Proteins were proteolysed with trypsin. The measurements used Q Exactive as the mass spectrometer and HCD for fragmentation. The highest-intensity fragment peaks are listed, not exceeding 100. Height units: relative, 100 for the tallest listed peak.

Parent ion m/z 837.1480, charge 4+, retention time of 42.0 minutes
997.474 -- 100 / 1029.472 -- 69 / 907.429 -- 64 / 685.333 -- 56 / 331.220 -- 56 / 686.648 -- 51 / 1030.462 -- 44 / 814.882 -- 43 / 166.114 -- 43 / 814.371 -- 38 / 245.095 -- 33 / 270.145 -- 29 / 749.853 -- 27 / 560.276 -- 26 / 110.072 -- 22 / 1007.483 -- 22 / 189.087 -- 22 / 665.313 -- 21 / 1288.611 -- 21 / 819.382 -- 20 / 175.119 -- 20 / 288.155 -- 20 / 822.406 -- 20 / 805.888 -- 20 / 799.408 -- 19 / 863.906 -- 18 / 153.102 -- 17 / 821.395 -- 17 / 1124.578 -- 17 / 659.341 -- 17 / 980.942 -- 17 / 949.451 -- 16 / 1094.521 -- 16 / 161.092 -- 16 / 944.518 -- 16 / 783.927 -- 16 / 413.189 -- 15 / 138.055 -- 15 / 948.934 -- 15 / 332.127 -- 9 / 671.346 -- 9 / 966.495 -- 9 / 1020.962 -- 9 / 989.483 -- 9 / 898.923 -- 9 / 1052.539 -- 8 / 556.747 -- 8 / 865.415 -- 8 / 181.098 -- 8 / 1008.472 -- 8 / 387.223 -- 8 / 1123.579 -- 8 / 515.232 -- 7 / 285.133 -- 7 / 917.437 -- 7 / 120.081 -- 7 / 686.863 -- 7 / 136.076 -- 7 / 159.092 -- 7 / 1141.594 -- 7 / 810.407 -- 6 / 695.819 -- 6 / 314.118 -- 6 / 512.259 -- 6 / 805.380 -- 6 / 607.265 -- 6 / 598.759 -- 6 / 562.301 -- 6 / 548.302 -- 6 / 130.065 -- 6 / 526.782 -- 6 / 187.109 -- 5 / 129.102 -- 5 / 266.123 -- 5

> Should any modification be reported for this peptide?
Yep: oxidation on M12, oxidation on M14 and carbamidomethylation on C22.

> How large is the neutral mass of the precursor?
3344.563 Da. Working: subtract the proton mass 1.00728 from the m/z, then multiply by 4.

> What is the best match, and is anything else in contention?
TSVVFHQLGTAM[+15.9949]PM[+15.9949]SVEEGPEC[+57.0215]QGPVVDRR
Estimated confidence: very strong, 99%

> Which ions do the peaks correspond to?
175.119	y1
331.220	y2
166.114	y2++
685.333	y12++
749.853	y13++
814.371	y14++
863.906	y15++
907.429	y16++
980.942	y17++
1029.472	y18++
686.648	y18+++
189.087	b2
288.155	b3
387.223	b4
671.346	b6
799.408	b7
1141.594	b11
1288.611	b12
805.380	y14-H2O++
898.923	y16-NH3++
997.474	y18-CH4SO++
1020.962	y18-NH3++
270.145	b3-H2O
1052.539	b10-H2O
526.782	b10-H2O++
1123.579	b11-H2O
1124.578	b11-NH3
562.301	b11-H2O++
1008.472	b19-H2O++
161.092	a2
187.109	int SV
245.095	int M[+15.9949]P
266.123	int HQ
285.133	int FH
314.118	int PM[+15.9949]S-H2O
332.127	int PM[+15.9949]S
413.189	int FHQ
512.259	int VFHQ
110.072	Imm-H
120.081	Imm-F

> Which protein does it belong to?
DNA-directed RNA polymerase I subunit RPA12 (POLR1H, Q9P1U0), residues 57 to 86.

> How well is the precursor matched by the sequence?
Theoretical m/z = 837.1470, thus error = +1.2 ppm.